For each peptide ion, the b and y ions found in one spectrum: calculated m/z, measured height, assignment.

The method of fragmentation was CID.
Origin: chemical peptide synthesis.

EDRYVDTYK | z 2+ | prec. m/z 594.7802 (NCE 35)
productMz=310.18 | ab=7 | ion=y(2); productMz=401.18 | ab=3 | ion=b(3); productMz=411.22 | ab=63 | ion=y(3); productMz=472.75 | ab=45 | ion=y(7)^2+; productMz=521.73 | ab=4 | ion=b(8)^2+; productMz=526.25 | ab=7 | ion=y(4); productMz=530.26 | ab=55 | ion=y(8)^2+; productMz=564.24 | ab=3 | ion=b(4);
productMz=625.32 | ab=3 | ion=y(5); productMz=663.31 | ab=7 | ion=b(5); productMz=778.34 | ab=100 | ion=b(6); productMz=788.38 | ab=4 | ion=y(6); productMz=879.38 | ab=15 | ion=b(7); productMz=1042.45 | ab=30 | ion=b(8)

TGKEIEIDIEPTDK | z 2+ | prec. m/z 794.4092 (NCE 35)
productMz=262.14 | ab=5 | ion=y(2); productMz=287.17 | ab=7 | ion=b(3); productMz=363.19 | ab=5 | ion=y(3); productMz=386.22 | ab=2 | ion=b(7)^2+; productMz=416.21 | ab=33 | ion=b(4); productMz=460.24 | ab=76 | ion=y(4); productMz=465.74 | ab=2 | ion=y(8)^2+; productMz=500.27 | ab=7 | ion=b(9)^2+;
productMz=529.30 | ab=37 | ion=b(5); productMz=530.26 | ab=15 | ion=y(9)^2+; productMz=564.79 | ab=4 | ion=b(10)^2+; productMz=586.81 | ab=4 | ion=y(10)^2+; productMz=589.28 | ab=26 | ion=y(5); productMz=613.32 | ab=5 | ion=b(11)^2+; productMz=651.33 | ab=7 | ion=y(11)^2+; productMz=658.34 | ab=35 | ion=b(6);
productMz=702.37 | ab=64 | ion=y(6); productMz=715.37 | ab=50 | ion=y(12)^2+; productMz=721.36 | ab=18 | ion=b(13)^2+; productMz=743.89 | ab=17 | ion=y(13)^2+; productMz=771.42 | ab=93 | ion=b(7); productMz=817.39 | ab=66 | ion=y(7); productMz=886.45 | ab=55 | ion=b(8); productMz=930.48 | ab=66 | ion=y(8);
productMz=999.54 | ab=31 | ion=b(9); productMz=1059.52 | ab=100 | ion=y(9); productMz=1128.58 | ab=71 | ion=b(10); productMz=1172.60 | ab=70 | ion=y(10); productMz=1225.63 | ab=2 | ion=b(11); productMz=1301.65 | ab=40 | ion=y(11); productMz=1326.68 | ab=3 | ion=b(12); productMz=1441.71 | ab=17 | ion=b(13)

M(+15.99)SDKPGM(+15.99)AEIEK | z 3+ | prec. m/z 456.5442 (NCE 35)
productMz=235.07 | ab=6 | ion=b(2); productMz=368.68 | ab=6 | ion=y(6)^2+; productMz=389.24 | ab=25 | ion=y(3); productMz=390.16 | ab=12 | ion=b(7)^2+; productMz=425.68 | ab=12 | ion=b(8)^2+; productMz=445.72 | ab=44 | ion=y(8)^2+; productMz=490.20 | ab=6 | ion=b(9)^2+; productMz=509.77 | ab=19 | ion=y(9)^2+;
productMz=518.28 | ab=19 | ion=y(4); productMz=567.28 | ab=81 | ion=y(10)^2+; productMz=589.32 | ab=38 | ion=y(5); productMz=611.26 | ab=100 | ion=b(11)^2+; productMz=890.43 | ab=12 | ion=y(8)

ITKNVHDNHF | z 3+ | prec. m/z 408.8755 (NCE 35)
productMz=152.08 | ab=1 | ion=y(2)^2+; productMz=166.09 | ab=6 | ion=y(1); productMz=215.14 | ab=6 | ion=b(2); productMz=303.15 | ab=1 | ion=y(2); productMz=335.14 | ab=3 | ion=y(5)^2+; productMz=347.21 | ab=4 | ion=b(6)^2+; productMz=384.67 | ab=1 | ion=y(6)^2+; productMz=417.19 | ab=4 | ion=y(3);
productMz=441.70 | ab=5 | ion=y(7)^2+; productMz=505.74 | ab=59 | ion=y(8)^2+; productMz=530.27 | ab=18 | ion=b(9)^2+; productMz=532.22 | ab=7 | ion=y(4); productMz=556.35 | ab=100 | ion=b(5); productMz=669.27 | ab=3 | ion=y(5); productMz=882.39 | ab=3 | ion=y(7)